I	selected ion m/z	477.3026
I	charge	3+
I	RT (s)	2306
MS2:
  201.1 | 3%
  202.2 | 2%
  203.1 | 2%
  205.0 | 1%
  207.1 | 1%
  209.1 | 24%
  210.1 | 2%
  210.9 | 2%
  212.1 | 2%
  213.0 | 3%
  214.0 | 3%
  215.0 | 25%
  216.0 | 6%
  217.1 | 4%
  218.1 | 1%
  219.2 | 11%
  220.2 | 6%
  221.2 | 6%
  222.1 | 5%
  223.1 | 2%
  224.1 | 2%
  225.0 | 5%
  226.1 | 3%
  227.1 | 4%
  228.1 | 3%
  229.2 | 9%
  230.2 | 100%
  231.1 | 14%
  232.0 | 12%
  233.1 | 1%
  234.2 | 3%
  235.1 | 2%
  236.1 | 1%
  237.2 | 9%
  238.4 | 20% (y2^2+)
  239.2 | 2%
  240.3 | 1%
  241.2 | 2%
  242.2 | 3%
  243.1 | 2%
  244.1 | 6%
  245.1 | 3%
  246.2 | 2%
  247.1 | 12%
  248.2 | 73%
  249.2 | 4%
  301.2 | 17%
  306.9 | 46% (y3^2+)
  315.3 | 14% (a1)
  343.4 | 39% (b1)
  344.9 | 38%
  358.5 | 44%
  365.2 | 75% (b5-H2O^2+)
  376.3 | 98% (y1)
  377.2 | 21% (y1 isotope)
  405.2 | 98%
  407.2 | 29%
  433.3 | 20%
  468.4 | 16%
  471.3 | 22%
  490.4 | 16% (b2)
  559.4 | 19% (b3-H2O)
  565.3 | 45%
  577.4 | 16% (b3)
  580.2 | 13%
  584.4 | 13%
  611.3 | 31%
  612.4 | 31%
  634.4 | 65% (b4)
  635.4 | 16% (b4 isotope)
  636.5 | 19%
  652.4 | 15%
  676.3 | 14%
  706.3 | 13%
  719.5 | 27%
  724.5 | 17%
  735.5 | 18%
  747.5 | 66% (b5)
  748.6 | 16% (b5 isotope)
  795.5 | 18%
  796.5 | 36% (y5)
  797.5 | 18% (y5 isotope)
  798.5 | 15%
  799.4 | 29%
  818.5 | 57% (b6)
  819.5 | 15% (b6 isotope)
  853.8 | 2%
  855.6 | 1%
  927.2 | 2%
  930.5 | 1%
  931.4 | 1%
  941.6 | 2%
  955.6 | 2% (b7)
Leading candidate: [TMT6plex]-LFSGLAHVK[TMT6plex] - 99%
Mods: a TMT 6/10/11-plex tag on the N-terminus and a TMT 6/10/11-plex tag on K9
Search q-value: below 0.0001
Protein match: Lambda-crystallin homolog (Cryl1, Q99KP3)
Location: 131-139
Order taken from the database: none

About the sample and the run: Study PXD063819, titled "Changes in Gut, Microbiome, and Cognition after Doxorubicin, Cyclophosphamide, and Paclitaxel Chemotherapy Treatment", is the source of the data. The biological material was derived from Mus musculus. Mice were treated with chemotherapy (doxorubicin, cyclophosphamide and paclitaxel) to relate intestinal inflammation, gut microbiome changes and cognitive changes. Proteins were quantified in one TMT multiplex combining treated and control samples, split into basic-pH super-fractions. The peptides come from proteins digested with trypsin. Data acquired on Orbitrap Eclipse. The fragment scans are low resolution (about ±0.5 m/z).